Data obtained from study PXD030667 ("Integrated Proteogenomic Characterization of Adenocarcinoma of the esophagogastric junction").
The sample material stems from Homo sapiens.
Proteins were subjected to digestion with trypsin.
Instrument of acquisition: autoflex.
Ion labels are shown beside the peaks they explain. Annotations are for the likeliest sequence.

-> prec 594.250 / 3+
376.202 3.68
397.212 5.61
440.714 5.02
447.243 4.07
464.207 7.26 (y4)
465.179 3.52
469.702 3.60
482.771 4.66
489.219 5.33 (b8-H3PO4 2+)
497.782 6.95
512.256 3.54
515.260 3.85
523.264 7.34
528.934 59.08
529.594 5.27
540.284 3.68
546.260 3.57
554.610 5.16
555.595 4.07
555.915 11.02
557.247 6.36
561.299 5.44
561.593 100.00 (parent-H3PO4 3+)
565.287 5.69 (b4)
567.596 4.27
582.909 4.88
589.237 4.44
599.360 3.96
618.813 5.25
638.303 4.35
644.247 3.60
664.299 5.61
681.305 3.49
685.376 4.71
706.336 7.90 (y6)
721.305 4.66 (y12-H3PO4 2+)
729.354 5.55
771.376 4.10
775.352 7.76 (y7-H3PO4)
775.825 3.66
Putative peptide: KIS(ph)RDEVS(ph)LEDSSR, high, 90%
Modifications: phosphorylation on S3 and phosphorylation on S8
Theoretical neutral mass: 1779.7441 Da
Intensity explained: 39%
Bonds covered: 3 of 13
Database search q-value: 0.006
Species: Homo sapiens
Order taken from the database: K1-R4, D5-S8, L9-E10, D11-R14